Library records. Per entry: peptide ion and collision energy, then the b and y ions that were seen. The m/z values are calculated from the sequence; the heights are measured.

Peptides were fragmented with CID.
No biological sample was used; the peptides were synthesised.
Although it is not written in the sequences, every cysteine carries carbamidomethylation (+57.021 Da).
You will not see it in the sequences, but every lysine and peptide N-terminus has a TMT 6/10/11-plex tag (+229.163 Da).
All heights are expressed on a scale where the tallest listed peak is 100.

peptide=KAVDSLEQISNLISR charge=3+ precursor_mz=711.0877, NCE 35
peak(262.151, 2) "y(2)+"
peak(294.218, 5) "b(1)++"
peak(329.736, 8) "b(2)++"
peak(375.235, 3) "y(3)+"
peak(379.270, 10) "b(3)++"
peak(401.743, 3) "y(7)++"
peak(436.784, 100) "b(4)++"
peak(465.772, 1) "y(8)++"
peak(480.300, 27) "b(5)++"
peak(488.319, 4) "y(4)+"
peak(536.842, 30) "b(6)++"
peak(586.835, 6) "y(10)++"
peak(587.428, 10) "b(1)+"
peak(601.363, 57) "b(7)++"
peak(602.362, 14) "y(5)+"
peak(658.465, 2) "b(2)+"
peak(665.393, 95) "b(8)++"
peak(687.865, 2) "y(12)++"
peak(689.394, 51) "y(6)+"
peak(721.935, 16) "b(9)++"
peak(757.534, 4) "b(3)+"
peak(765.451, 6) "b(10)++"
peak(772.918, 1) "y(14)++"
peak(802.478, 26) "y(7)+"
peak(822.472, 23) "b(11)++"
peak(872.561, 6) "b(4)+"
peak(879.014, 21) "b(12)++"
peak(930.537, 25) "y(8)+"
peak(935.556, 7) "b(13)++"
peak(959.593, 3) "b(5)+"
peak(979.072, 11) "b(14)++"
peak(1059.579, 18) "y(9)+"
peak(1072.677, 4) "b(6)+"
peak(1172.663, 4) "y(10)+"
peak(1201.719, 5) "b(7)+"
peak(1259.695, 29) "y(11)+"
peak(1329.778, 2) "b(8)+"
peak(1374.722, 6) "y(12)+"
peak(1473.791, 1) "y(13)+"
peak(1544.828, 2) "y(14)+"

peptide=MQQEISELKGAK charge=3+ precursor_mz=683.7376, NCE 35
peak(361.211, 7) "b(1)+"
peak(376.276, 11) "y(1)+"
peak(431.300, 5) "y(4)++"
peak(447.313, 3) "y(2)+"
peak(487.842, 23) "y(5)++"
peak(489.269, 10) "b(2)+"
peak(504.334, 21) "y(3)+"
peak(552.363, 7) "y(6)++"
peak(595.879, 16) "y(7)++"
peak(617.328, 7) "b(3)+"
peak(652.421, 28) "y(8)++"
peak(716.942, 7) "y(9)++"
peak(746.370, 18) "b(4)+"
peak(773.439, 30) "b(9)++"
peak(780.972, 11) "y(10)++"
peak(801.950, 9) "b(10)++"
peak(837.468, 15) "b(11)++"
peak(845.001, 19) "y(11)++"
peak(859.455, 9) "b(5)+"
peak(861.592, 7) "y(4)+"
peak(946.487, 100) "b(6)+"
peak(974.676, 3) "y(5)+"
peak(1075.529, 12) "b(7)+"
peak(1103.719, 1) "y(6)+"
peak(1188.613, 4) "b(8)+"
peak(1190.751, 4) "y(7)+"
peak(1303.835, 1) "y(8)+"

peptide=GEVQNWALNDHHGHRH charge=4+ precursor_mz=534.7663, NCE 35
peak(374.848, 3) "y(9)+++"
peak(390.692, 12) "y(6)++"
peak(398.527, 5) "y(10)+++"
peak(416.234, 9) "b(2)+"
peak(448.205, 3) "y(7)++"
peak(449.237, 2) "y(3)+"
peak(460.554, 9) "y(11)+++"
peak(498.568, 16) "y(12)+++"
peak(505.227, 25) "y(8)++"
peak(506.258, 7) "y(4)+"
peak(515.303, 26) "b(3)+"
peak(561.769, 55) "y(9)++"
peak(563.276, 8) "b(13)+++"
peak(597.287, 100) "y(10)++"
peak(608.962, 2) "b(14)+++"
peak(617.291, 5) "y(15)+++"
peak(643.317, 13) "y(5)+"
peak(660.996, 5) "b(15)+++"
peak(690.327, 26) "y(11)++"
peak(747.370, 34) "b(11)++"
peak(757.404, 21) "b(5)+"
peak(780.376, 1) "y(6)+"
peak(943.484, 1) "b(6)+"

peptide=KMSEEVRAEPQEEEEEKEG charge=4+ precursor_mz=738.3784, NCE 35
peak(294.218, 5) "b(1)++"
peak(359.738, 7) "b(2)++"
peak(403.254, 7) "b(3)++"
peak(440.257, 20) "b(7)+++"
peak(463.936, 11) "b(8)+++"
peak(467.775, 14) "b(4)++"
peak(506.950, 77) "b(9)+++"
peak(532.297, 43) "b(5)++"
peak(539.759, 7) "y(7)++"
peak(562.340, 57) "y(3)+"
peak(581.831, 34) "b(6)++"
peak(587.428, 11) "b(1)+"
peak(596.953, 9) "y(13)+++"
peak(604.280, 2) "y(8)++"
peak(625.001, 80) "b(12)+++"
peak(629.976, 5) "y(14)+++"
peak(659.881, 20) "b(7)++"
peak(668.309, 75) "y(9)++"
peak(672.990, 14) "y(15)+++"
peak(691.382, 52) "y(4)+"
peak(695.400, 14) "b(8)++"
peak(711.030, 100) "b(14)+++"
peak(716.836, 57) "y(10)++"
peak(718.469, 7) "b(2)+"
peak(745.015, 11) "y(17)+++"
peak(754.044, 59) "b(15)+++"
peak(759.921, 25) "b(9)++"
peak(781.357, 5) "y(11)++"
peak(788.695, 5) "y(18)+++"
peak(797.058, 57) "b(16)+++"
peak(808.448, 5) "b(10)++"
peak(820.425, 43) "y(5)+"
peak(872.477, 30) "b(11)++"
peak(894.926, 2) "y(13)++"
peak(916.144, 48) "b(17)+++"
peak(934.543, 7) "b(4)+"
peak(936.998, 34) "b(12)++"
peak(944.460, 39) "y(14)++"
peak(949.468, 30) "y(6)+"
peak(1001.519, 45) "b(13)++"
peak(1008.982, 9) "y(15)++"
peak(1063.586, 9) "b(5)+"
peak(1066.041, 30) "b(14)++"
peak(1073.503, 5) "y(16)++"
peak(1078.510, 14) "y(7)+"
peak(1117.019, 9) "y(17)++"
peak(1130.562, 9) "b(15)++"
peak(1182.539, 7) "y(18)++"
peak(1195.083, 11) "b(16)++"
peak(1207.553, 7) "y(8)+"
peak(1318.755, 7) "b(7)+"
peak(1432.664, 16) "y(10)+"